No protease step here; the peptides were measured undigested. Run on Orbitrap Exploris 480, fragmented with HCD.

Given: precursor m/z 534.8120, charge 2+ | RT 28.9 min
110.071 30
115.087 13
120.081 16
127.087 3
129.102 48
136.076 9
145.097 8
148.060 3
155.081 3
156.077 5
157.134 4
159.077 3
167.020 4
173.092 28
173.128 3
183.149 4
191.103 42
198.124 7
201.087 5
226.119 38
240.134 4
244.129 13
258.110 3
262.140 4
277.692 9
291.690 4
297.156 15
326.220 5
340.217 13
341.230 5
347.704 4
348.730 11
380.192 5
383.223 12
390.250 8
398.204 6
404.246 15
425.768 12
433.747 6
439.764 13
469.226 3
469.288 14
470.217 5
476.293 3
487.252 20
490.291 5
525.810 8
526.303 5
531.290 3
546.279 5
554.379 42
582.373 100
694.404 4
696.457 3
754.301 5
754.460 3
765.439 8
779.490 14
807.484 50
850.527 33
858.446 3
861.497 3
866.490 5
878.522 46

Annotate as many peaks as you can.
| m/z | ion |
|---|---|
| 157.134 | a_2 |
| 173.092 | y_2-18 |
| 191.103 | y_2 |
| 198.124 | int. PQ-28 |
| 226.119 | int. PQ |
| 244.129 | y_3-18 |
| 262.140 | y_3 |
| 291.690 | b_5^2 |
| 297.156 | int. PQA |
| 340.217 | b_6^2 |
| 341.230 | b_3 |
| 398.204 | int. PQAT |
| 404.246 | b_7^2 |
| 433.747 | y_8-18^2 |
| 439.764 | b_8^2 |
| 469.288 | b_4 |
| 487.252 | y_5 |
| 490.291 | b_9^2 |
| 525.810 | precursor-18^2 |
| 526.303 | precursor-17^2 |
| 554.379 | a_5 |
| 582.373 | b_5 |
| 779.490 | a_7 |
| 807.484 | b_7 |
| 850.527 | a_8 |
| 861.497 | b_8-17 |
| 866.490 | y_8-18 |
| 878.522 | b_8 |

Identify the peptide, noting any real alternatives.
LARQIPQATA - secure